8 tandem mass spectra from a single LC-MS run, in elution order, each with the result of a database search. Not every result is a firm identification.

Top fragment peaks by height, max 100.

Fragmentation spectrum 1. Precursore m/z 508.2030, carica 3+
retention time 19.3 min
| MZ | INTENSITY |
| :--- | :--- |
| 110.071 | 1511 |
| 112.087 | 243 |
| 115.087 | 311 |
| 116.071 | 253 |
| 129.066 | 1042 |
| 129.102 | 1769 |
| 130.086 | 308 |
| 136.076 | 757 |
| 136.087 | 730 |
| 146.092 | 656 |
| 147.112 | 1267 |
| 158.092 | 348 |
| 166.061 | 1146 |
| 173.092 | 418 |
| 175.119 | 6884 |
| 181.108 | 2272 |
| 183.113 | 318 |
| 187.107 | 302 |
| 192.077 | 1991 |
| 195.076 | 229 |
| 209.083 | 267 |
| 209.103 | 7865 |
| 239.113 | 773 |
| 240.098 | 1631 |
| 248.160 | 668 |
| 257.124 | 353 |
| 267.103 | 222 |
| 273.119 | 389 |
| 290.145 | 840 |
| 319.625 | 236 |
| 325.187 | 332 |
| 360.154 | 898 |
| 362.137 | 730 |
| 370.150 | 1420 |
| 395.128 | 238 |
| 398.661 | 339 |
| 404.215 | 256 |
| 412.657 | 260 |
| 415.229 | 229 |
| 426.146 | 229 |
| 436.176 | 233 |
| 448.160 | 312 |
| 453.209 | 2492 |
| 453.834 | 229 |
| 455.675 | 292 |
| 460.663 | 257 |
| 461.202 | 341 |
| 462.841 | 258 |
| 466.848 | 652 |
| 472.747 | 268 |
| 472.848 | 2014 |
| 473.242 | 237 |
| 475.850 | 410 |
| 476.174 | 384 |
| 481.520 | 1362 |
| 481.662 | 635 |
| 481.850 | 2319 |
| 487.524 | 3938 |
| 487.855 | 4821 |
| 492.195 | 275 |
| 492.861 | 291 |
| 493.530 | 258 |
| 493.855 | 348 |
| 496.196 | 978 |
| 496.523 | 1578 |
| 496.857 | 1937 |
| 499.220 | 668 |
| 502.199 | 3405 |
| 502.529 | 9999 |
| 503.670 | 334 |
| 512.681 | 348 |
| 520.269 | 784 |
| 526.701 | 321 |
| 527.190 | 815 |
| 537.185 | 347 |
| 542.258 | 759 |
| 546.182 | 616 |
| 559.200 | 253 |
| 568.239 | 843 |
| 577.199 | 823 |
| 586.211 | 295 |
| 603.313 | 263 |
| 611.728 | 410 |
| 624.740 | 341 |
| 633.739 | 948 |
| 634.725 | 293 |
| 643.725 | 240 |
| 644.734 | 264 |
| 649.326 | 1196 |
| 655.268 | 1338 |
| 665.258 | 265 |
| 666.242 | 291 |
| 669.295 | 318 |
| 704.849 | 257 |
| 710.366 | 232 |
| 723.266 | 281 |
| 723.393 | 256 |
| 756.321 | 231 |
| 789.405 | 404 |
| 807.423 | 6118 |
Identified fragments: no ion series assigned
Possible identities: no peptide assigned
Measured neutral mass: 1521.587 Da

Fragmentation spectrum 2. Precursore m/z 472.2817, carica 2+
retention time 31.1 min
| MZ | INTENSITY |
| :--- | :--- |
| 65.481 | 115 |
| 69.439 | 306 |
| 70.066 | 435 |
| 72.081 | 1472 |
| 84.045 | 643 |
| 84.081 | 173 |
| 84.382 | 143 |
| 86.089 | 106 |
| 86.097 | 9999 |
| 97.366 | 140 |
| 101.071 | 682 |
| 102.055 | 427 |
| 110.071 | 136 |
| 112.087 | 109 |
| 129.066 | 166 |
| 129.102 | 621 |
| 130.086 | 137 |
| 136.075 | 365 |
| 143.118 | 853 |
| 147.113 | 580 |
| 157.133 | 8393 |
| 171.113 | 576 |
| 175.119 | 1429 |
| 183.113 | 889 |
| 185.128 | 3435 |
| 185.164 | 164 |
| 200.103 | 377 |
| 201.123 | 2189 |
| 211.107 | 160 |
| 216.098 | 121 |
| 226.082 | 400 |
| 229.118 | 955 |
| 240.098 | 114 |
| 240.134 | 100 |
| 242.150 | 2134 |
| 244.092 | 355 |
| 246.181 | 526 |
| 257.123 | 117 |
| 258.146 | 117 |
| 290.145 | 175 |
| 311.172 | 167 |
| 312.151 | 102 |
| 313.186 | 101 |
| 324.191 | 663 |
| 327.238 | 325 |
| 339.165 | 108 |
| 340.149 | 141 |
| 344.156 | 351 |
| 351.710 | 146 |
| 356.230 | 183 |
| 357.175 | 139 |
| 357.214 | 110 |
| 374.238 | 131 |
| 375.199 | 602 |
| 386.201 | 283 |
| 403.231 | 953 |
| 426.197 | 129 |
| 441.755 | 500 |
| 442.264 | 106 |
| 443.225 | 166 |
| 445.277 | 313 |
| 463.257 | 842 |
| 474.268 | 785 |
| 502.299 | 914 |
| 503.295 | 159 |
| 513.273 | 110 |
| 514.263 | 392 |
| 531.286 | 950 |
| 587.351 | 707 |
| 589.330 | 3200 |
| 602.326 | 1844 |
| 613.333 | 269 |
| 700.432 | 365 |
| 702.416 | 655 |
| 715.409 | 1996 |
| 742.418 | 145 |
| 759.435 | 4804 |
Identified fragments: no ion series assigned
Possible identities: unassigned
Measured neutral mass: 942.549 Da
Part of the spectrum fits: QDILVAER/2 at m/z 472.26, with y1 175.12, b2 244.09, b3 357.18, y3 375.20, y4 474.27, y5 587.35, y6 700.43

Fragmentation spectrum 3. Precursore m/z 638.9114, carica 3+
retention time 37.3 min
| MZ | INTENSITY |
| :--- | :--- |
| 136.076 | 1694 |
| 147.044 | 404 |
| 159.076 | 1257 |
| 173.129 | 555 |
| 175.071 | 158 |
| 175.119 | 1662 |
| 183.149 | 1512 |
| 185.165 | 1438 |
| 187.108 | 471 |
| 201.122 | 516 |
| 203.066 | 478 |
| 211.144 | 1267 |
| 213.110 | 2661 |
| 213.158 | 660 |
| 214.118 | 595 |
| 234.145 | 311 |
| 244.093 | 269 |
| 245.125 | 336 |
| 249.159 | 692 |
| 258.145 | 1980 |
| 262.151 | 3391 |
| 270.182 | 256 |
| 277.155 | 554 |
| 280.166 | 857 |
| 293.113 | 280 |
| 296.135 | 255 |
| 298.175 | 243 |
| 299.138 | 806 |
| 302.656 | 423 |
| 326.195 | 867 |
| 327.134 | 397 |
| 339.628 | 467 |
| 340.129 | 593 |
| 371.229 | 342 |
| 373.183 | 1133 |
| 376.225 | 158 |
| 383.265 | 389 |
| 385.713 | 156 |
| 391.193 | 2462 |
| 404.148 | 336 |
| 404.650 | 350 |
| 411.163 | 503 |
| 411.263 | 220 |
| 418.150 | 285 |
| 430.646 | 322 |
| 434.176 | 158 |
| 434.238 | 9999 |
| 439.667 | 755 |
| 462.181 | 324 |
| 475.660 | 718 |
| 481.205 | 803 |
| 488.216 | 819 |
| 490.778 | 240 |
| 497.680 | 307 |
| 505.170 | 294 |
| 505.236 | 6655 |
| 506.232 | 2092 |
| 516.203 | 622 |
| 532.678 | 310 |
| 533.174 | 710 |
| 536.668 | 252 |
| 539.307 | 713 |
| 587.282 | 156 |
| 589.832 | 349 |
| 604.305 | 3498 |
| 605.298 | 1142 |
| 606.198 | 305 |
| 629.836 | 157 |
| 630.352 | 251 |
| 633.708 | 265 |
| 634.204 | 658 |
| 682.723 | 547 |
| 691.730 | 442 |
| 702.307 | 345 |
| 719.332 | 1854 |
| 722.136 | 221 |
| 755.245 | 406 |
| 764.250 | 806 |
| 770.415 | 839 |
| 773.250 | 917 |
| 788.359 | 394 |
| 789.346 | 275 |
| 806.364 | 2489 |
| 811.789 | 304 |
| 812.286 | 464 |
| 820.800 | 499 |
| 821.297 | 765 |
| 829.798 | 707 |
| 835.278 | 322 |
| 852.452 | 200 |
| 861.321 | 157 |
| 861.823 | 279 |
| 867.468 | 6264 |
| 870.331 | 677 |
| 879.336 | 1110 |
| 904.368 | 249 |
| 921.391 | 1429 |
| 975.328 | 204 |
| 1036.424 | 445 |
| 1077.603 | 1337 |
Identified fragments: no ion series assigned
Possible identities: unidentified
Measured neutral mass: 1913.712 Da

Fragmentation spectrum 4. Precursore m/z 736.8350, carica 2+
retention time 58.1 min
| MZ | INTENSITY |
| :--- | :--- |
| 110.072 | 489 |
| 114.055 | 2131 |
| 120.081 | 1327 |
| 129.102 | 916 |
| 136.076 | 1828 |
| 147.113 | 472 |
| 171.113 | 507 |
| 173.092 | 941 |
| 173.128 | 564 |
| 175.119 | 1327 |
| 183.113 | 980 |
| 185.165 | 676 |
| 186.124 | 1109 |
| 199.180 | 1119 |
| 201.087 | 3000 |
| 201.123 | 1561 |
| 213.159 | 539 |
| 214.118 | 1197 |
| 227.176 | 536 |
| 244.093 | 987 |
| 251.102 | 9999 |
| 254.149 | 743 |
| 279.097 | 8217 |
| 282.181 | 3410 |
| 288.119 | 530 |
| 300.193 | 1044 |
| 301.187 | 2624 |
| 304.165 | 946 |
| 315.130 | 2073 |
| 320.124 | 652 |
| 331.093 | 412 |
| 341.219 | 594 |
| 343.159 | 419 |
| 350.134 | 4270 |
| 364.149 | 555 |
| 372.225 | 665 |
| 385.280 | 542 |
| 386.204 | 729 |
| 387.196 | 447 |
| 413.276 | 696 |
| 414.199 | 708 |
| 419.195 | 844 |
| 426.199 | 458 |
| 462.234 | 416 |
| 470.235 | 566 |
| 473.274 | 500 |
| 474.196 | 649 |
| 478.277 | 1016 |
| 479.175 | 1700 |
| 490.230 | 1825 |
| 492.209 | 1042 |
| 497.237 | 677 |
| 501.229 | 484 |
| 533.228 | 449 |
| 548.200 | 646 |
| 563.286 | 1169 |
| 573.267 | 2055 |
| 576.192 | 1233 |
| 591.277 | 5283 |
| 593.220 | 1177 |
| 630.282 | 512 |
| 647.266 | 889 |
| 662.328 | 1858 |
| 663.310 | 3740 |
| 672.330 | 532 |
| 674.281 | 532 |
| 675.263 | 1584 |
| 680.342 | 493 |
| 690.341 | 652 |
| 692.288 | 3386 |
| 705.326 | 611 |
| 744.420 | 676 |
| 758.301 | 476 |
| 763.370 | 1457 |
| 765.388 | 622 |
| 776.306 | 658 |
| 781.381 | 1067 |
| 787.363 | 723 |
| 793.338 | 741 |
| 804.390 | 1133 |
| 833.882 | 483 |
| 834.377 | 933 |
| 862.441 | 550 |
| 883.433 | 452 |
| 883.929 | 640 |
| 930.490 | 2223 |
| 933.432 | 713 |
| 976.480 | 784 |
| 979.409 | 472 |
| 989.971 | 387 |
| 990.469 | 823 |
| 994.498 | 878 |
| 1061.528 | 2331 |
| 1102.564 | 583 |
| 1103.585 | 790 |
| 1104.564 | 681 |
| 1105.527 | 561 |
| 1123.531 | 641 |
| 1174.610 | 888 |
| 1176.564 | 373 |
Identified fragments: no ion series assigned
Possible identities: unassigned
Measured neutral mass: 1471.655 Da
Part of the spectrum fits: VTVIMGEASLTAPGK/2 at m/z 737.40, with y1 147.11, b2 201.12, b3 300.19, y3 301.19, y4 372.23, b4 413.28, y5 473.27, y8 744.42, y10 930.49, y11 1061.53, y12 1174.61

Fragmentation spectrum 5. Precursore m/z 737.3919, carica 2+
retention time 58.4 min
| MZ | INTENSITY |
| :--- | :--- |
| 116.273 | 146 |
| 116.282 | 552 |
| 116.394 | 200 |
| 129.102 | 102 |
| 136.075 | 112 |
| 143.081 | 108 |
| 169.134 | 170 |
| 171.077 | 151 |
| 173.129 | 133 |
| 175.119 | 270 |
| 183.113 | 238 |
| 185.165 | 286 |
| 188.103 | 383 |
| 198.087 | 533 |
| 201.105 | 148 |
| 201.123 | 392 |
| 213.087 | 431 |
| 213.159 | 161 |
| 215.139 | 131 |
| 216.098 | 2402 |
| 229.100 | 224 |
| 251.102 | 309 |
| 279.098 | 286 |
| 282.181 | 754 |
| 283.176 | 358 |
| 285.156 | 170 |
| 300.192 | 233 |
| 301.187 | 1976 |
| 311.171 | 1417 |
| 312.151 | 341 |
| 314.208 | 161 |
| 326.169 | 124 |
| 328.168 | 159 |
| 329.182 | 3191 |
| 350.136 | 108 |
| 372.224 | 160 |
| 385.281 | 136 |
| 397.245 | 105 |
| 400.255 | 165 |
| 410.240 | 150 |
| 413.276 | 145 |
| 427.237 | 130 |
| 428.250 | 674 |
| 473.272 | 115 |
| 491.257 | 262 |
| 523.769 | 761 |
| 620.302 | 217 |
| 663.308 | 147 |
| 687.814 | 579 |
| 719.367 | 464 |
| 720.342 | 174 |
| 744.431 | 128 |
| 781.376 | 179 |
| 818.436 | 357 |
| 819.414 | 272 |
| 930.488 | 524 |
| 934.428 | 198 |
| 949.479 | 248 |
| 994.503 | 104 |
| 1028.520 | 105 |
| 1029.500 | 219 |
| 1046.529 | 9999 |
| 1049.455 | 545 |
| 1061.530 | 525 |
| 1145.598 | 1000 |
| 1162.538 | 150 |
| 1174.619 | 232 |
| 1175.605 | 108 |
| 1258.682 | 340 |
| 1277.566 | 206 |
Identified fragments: no ion series assigned
Possible identities: unknown
Measured neutral mass: 1472.769 Da
Part of the spectrum fits: VTVIMGEASLTAPGK/2 at m/z 737.40, with b2 201.12, b3 300.19, y3 301.19, y4 372.22, b4 413.28, y5 473.27, y10 930.49, y11 1061.53, y12 1174.62

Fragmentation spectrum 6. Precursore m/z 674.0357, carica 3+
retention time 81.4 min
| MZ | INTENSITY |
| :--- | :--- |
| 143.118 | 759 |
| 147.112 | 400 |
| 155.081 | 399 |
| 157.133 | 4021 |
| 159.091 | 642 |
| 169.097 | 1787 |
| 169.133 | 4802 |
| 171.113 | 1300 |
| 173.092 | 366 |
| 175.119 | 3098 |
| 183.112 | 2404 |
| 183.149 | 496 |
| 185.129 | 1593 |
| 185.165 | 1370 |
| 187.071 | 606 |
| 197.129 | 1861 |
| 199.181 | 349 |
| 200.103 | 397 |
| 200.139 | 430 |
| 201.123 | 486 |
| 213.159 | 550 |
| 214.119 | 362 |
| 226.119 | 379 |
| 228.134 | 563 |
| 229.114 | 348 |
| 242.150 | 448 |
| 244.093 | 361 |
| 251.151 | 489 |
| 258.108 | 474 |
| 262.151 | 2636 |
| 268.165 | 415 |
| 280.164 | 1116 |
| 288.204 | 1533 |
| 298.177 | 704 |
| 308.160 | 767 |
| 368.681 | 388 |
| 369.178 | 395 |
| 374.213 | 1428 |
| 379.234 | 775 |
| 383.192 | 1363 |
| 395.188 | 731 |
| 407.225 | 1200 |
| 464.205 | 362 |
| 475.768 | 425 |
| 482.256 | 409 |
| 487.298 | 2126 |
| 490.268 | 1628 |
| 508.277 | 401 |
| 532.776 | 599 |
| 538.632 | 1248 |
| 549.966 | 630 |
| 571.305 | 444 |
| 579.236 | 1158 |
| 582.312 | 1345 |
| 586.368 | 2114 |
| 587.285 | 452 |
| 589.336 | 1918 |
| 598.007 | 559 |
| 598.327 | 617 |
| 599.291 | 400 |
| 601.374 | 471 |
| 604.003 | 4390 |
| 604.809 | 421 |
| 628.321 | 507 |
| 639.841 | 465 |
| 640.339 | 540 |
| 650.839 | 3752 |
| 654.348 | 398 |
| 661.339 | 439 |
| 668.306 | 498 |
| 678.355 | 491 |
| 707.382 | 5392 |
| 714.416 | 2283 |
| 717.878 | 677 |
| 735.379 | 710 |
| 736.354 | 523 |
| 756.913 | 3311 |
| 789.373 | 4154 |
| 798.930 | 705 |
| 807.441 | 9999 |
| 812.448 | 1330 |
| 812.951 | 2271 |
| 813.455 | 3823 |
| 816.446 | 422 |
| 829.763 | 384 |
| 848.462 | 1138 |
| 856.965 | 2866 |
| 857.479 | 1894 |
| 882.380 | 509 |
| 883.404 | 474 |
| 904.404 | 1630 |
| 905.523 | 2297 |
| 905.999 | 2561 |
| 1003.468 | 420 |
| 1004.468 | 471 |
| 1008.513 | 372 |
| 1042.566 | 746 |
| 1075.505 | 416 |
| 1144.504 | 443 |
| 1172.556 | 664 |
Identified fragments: no ion series assigned
Possible identities: not identified
Measured neutral mass: 2019.085 Da

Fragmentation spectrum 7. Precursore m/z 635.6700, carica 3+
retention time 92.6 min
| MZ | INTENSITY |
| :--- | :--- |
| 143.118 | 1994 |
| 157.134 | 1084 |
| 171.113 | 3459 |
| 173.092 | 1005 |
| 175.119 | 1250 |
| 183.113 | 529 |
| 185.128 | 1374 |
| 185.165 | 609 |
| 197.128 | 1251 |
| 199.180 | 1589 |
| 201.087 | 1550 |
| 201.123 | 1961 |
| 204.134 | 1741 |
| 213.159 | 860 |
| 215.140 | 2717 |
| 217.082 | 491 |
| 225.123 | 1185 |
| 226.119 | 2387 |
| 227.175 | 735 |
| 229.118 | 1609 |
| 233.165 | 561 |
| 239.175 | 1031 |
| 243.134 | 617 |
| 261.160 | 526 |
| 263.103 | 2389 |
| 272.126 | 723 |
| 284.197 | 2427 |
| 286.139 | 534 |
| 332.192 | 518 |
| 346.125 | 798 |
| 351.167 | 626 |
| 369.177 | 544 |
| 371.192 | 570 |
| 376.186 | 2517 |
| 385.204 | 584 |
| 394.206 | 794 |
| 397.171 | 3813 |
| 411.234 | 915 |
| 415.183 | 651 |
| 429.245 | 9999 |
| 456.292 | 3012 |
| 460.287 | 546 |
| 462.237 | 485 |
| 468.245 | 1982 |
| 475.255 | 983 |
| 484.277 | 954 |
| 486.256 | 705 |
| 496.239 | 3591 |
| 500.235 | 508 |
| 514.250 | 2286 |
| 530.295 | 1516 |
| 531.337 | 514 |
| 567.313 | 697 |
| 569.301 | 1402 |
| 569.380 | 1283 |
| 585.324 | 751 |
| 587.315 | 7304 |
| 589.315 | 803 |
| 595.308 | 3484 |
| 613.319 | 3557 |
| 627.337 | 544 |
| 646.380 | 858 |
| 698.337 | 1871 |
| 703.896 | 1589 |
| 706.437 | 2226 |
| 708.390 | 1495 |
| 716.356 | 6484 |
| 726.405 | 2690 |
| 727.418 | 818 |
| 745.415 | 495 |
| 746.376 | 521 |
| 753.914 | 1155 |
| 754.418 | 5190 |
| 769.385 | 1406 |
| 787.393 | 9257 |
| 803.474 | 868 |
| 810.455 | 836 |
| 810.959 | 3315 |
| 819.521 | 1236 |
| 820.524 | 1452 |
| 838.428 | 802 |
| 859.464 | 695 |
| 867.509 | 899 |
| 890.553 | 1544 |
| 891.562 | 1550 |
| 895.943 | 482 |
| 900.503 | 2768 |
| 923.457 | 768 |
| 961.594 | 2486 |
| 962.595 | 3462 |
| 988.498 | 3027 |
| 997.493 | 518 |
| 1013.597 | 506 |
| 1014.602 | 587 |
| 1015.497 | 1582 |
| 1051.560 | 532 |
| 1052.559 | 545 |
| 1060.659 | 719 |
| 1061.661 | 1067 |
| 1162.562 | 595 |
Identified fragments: no ion series assigned
Possible identities: not identified
Measured neutral mass: 1903.988 Da
Part of the spectrum fits: VAILTDETVAALHLPALR/3 at m/z 635.04, with b2 171.11, y1 175.12, b3 284.20, y4 456.29, y5 569.38, y6 706.44, y7 819.52, y8 890.55, y9 961.59, y10 1060.66

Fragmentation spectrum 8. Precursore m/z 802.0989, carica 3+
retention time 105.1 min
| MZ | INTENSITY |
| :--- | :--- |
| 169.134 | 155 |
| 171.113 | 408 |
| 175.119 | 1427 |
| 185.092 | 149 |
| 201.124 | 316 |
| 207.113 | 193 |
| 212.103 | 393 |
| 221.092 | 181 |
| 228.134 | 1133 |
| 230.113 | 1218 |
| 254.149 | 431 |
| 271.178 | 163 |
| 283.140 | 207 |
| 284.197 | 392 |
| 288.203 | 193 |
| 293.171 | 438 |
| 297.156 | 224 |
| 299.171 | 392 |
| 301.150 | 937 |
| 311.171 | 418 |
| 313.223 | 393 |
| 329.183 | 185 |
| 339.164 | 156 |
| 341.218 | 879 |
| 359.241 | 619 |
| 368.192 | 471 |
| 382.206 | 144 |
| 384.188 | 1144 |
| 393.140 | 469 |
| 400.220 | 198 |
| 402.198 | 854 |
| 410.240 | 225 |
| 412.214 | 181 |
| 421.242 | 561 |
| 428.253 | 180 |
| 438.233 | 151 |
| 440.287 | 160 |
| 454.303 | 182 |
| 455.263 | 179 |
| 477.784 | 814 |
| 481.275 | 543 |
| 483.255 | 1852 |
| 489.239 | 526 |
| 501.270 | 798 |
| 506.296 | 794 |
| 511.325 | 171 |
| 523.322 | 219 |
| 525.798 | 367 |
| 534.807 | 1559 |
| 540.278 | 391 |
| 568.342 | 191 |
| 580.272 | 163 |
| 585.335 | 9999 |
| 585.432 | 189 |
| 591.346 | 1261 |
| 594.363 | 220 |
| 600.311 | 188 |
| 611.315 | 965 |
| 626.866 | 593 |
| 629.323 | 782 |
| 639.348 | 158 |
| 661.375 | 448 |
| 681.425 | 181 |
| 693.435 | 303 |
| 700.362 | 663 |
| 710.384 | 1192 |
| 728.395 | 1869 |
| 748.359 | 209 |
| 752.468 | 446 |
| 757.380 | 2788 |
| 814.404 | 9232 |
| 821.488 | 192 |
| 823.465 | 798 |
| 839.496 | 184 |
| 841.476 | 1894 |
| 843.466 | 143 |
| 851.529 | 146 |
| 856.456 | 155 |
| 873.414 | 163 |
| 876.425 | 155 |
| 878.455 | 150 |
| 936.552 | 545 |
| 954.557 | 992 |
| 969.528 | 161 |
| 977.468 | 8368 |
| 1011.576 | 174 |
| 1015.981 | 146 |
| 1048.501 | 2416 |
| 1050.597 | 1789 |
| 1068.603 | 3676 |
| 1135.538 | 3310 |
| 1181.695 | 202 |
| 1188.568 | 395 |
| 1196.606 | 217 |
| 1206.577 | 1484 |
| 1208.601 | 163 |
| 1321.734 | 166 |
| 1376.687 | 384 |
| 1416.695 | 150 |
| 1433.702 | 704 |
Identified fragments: no ion series assigned
Possible identities: none found
Measured neutral mass: 2403.275 Da

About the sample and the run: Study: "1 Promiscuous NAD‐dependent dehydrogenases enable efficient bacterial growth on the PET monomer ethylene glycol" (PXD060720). Source organism: Paracoccus denitrificans SD1. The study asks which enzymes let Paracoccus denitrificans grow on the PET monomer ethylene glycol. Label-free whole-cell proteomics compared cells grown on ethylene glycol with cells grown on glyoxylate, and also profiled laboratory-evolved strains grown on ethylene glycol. Sample conditions: material: cells. Protease: trypsin. Note that the data were acquired on Orbitrap Exploris 480 with HCD fragmentation.